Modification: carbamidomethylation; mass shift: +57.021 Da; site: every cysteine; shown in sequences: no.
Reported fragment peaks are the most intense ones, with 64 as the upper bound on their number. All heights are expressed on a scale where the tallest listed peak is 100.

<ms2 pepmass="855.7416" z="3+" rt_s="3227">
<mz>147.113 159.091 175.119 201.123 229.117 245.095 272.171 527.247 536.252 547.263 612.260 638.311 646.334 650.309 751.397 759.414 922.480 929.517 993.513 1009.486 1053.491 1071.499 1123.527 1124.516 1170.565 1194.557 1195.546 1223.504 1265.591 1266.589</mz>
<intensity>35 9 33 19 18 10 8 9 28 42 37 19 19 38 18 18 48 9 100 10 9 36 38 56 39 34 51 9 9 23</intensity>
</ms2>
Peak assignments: [(147.113, "y1 +K"), (638.311, "y5"), (751.397, "y6 +L"), (1123.527, "y9 +N[+0.9840]EQ"), (1194.557, "y10 +A"), (1265.591, "y11 +A"), (1071.499, "b10"), (536.252, "b10++"), (1170.565, "b11 +V"), (650.309, "b12++ +E"), (1053.491, "b10-H2O"), (527.247, "b10-H2O++"), (159.091, "W immonium"), (1266.589, "y11 M+1")]
Assignment: GM[+15.9949]WGPRPTATVEAAN[+0.9840]EQLDNYVK via the M+1 peak 45%; alternatively GM[+15.9949]WGPRPTATVEAANEQ[+0.9840]LDNYVK via the M+1 peak 35%; alternatively GM[+15.9949]WGPRPTATVEAAN[+0.9840]EQ[+0.9840]LDNYVK 5%
Precursor neutral mass: 2564.203 Da (M+1 peak)

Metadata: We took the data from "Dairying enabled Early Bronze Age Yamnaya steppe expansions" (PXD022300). Experimental condition: organism: Homo sapiens; material: dental calculus (ancient). The proteins underwent trypsin digestion. What were the spectra measured on? Q Exactive HF.